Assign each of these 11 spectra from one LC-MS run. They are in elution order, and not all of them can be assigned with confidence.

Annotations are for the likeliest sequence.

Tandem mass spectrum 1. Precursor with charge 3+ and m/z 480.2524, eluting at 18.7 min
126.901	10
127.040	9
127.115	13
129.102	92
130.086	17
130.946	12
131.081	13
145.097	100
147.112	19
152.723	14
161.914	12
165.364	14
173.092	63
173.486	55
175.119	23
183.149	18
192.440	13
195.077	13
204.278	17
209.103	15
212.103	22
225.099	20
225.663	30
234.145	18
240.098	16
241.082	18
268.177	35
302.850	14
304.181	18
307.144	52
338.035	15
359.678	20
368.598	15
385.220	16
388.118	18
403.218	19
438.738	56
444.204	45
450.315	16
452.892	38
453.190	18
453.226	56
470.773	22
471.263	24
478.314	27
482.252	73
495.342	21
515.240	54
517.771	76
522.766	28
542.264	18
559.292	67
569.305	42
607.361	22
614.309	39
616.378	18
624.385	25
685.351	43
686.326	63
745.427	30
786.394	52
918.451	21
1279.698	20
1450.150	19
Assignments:
y1-H2O+ 129.102
y1-NH3+ 130.086
y1+ 147.112
y2+ 234.145
b2-NH3+ 268.177
b5-NH3++ 304.181
b4-NH3+ 478.314
b4+ 495.342
y5+ 542.264
b5-NH3+ 607.361
b5+ 624.385
y7+ 686.326
Candidate: KRPLEEGSNGHSK
P(correct): 90%

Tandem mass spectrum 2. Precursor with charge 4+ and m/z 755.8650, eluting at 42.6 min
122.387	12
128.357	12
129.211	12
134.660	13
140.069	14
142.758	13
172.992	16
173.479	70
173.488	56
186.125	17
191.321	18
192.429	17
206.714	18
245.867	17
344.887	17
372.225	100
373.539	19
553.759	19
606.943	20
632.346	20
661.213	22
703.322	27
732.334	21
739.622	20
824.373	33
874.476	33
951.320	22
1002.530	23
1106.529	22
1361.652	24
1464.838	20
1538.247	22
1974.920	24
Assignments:
y2-H2O+ 186.125
y4+ 372.225
b11++ 553.759
b19+++ 606.943
y6+ 632.346
b14++ 703.322
b17++ 824.373
y8+ 874.476
y9+ 1002.530
b11+ 1106.529
Candidate: GRGGPPGQFHDNANGGQNGTVQEIM(ox)IPAGK
P(correct): 90%

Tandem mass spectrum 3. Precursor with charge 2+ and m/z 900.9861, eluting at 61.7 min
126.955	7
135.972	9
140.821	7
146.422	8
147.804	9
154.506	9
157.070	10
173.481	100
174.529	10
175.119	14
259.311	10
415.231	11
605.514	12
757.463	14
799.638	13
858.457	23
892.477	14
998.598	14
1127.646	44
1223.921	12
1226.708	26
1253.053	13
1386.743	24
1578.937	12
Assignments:
y1+ 175.119
b4+ 415.231
y6+ 757.463
prec-NH3++ 892.477
y8+ 998.598
y9+ 1127.646
y10+ 1226.708
y11+ 1386.743
Candidate: KGTQC(cam)VEQIQELVLR
P(correct): 90%

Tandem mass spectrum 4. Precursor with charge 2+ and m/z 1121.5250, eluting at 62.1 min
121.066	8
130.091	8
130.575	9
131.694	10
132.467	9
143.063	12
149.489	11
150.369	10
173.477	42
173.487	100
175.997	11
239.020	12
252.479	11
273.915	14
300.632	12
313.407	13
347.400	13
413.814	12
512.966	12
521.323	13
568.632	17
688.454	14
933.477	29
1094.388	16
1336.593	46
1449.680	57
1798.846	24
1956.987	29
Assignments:
y9+ 933.477
y12+ 1336.593
y13+ 1449.680
y16+ 1798.846
Candidate: AGDTVSYVIC(cam)QDGSNLTASQR
P(correct): 60%

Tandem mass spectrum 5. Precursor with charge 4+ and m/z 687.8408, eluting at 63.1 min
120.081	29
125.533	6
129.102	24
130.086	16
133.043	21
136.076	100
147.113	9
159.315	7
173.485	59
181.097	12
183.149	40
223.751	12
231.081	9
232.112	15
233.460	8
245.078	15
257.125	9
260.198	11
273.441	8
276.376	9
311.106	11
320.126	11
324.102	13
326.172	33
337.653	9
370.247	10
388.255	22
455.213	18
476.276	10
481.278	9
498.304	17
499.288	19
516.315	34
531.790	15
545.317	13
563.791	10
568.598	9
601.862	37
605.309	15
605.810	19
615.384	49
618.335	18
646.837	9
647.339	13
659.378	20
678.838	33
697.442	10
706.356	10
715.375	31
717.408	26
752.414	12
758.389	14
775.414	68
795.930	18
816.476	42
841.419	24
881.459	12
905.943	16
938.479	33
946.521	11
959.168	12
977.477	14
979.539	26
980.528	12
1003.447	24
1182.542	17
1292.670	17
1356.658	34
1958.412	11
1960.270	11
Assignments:
immonium F 120.081
y1-H2O+ 129.102
y1-NH3+ 130.086
immonium C(cam) 133.043
immonium Y 136.076
y1+ 147.113
DE internal 245.078
QQ internal 257.125
y2+ 260.198
YM(ox) internal 311.106
YC(cam) internal 324.102
PID internal 326.172
y3-H2O+ 370.247
y3+ 388.255
EPID internal 455.213
y4-H2O+ 498.304
y4-NH3+ 499.288
y4+ 516.315
b9++ 563.791
b10-H2O++ 605.309
b10-H2O++ isotope 605.810
y5+ 615.384
b5+ 618.335
b11++ 678.838
b6+ 717.408
y6-NH3+ 758.389
y6+ 775.414
b7+ 816.476
b14++ 841.419
b15++ 905.943
y7+ 938.479
b8+ 979.539
y9+ 1182.542
b11-CH4SO+ 1292.670
b11+ 1356.658
Candidate: KRGFEVVYM(ox)TEPIDEYC(cam)VQQLK
P(correct): 99%

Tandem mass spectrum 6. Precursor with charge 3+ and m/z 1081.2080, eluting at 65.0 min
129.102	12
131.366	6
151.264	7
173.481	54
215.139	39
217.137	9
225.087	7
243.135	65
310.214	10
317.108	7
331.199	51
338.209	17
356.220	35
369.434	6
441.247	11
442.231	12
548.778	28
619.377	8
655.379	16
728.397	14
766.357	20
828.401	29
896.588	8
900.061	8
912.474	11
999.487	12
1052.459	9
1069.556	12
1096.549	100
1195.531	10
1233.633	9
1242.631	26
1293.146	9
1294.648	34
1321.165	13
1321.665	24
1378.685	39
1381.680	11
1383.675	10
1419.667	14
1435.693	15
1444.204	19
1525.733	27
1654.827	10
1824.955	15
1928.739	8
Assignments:
y1-H2O+ 129.102
a2+ 215.139
b2+ 243.135
y3+ 331.199
b3-H2O+ 338.209
b3+ 356.220
y4-H2O+ 441.247
y4-NH3+ 442.231
y10++ 548.778
y6+ 655.379
b8-H2O+ 828.401
y18++ 912.474
y9+ 999.487
y10+ 1096.549
y12+ 1294.648
y27++ 1321.165
y27++ isotope 1321.665
y13+ 1381.680
b28-NH3++ 1383.675
y15+ 1525.733
Candidate: ELLMNGTSSTAEAIGLKGSSPTPPC(cam)SPVQPSK
P(correct): 90%

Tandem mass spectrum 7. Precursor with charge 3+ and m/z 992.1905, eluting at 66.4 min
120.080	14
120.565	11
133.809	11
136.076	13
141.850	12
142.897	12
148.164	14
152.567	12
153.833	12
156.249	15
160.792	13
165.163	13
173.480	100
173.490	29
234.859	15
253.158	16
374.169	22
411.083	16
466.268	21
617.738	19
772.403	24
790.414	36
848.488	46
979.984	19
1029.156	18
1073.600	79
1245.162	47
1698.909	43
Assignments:
immonium F 120.080
b4+ 374.169
y4+ 466.268
y8+ 848.488
y10+ 1073.600
y17+ 1698.909
Candidate: GTQSLPTASASKFPSSGPVTPQPTALTFAK
P(correct): 60%

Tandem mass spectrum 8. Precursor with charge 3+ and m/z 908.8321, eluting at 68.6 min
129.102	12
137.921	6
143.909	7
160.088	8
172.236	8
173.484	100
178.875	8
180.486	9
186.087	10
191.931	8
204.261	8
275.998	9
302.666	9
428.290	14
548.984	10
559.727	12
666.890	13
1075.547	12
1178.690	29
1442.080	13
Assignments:
y1-H2O+ 129.102
b2+ 186.087
y4+ 428.290
y11+ 1178.690
Candidate: NAAENM(ox)LEILGFKVPQAQPTKPALK
P(correct): 60%

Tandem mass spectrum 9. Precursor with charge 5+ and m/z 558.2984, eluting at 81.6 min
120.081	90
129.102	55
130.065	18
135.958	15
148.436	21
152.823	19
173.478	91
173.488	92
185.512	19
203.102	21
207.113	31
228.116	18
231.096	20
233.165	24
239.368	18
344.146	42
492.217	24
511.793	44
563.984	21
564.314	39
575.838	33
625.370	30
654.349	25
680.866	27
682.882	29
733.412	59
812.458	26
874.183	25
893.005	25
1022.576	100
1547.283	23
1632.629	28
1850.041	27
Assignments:
immonium F 120.081
b3+ 344.146
y9++ 511.793
y10++ 575.838
y11++ 625.370
y12++ 682.882
y13++ 733.412
y9+ 1022.576
Candidate: LDDLFLESFEITDVKPLKGDHLSR
P(correct): 90%

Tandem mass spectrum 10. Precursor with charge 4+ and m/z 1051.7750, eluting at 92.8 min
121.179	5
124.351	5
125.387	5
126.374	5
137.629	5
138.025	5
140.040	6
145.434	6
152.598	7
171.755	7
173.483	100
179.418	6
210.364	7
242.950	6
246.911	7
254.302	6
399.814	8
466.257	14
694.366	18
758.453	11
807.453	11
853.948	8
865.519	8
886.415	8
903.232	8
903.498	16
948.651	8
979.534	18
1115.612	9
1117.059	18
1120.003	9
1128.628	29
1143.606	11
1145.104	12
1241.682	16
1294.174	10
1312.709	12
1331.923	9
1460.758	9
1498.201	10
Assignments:
y4+ 466.257
y6+ 694.366
y7+ 807.453
b8+ 903.498
y9+ 979.534
y21++ 1117.059
b10+ 1128.628
y11+ 1241.682
y12+ 1312.709
Candidate: ALQAYKLDPQC(cam)WGVNVQPYSGSPANFAVYTALVEPHGR
P(correct): 60%

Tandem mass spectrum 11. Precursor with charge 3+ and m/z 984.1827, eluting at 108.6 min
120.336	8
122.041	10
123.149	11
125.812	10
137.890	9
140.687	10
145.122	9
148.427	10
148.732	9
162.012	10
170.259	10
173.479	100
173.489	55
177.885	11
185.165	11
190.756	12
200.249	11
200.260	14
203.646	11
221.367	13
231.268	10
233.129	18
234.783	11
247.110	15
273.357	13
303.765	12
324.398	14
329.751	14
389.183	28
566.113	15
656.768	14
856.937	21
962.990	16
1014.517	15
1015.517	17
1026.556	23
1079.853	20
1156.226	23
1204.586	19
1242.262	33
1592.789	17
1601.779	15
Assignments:
y16++ 962.990
y8+ 1014.517
y8+ isotope 1015.517
b10+ 1026.556
y13+ 1601.779
Candidate: TDLKQGLNGVPILSEEELSLLDEFYK
P(correct): 60%

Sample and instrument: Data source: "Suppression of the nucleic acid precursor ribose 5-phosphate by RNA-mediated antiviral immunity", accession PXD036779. Sample organism: Homo sapiens. Conditions of this sample: strain: HEK293 (PKR suppressed); material: cells; time: 48 h after transfection; extract: GFP-Trap pull-down, tryptic digest. The digestion used trypsin. The mass spectrometer used for acquisition was Orbitrap Fusion.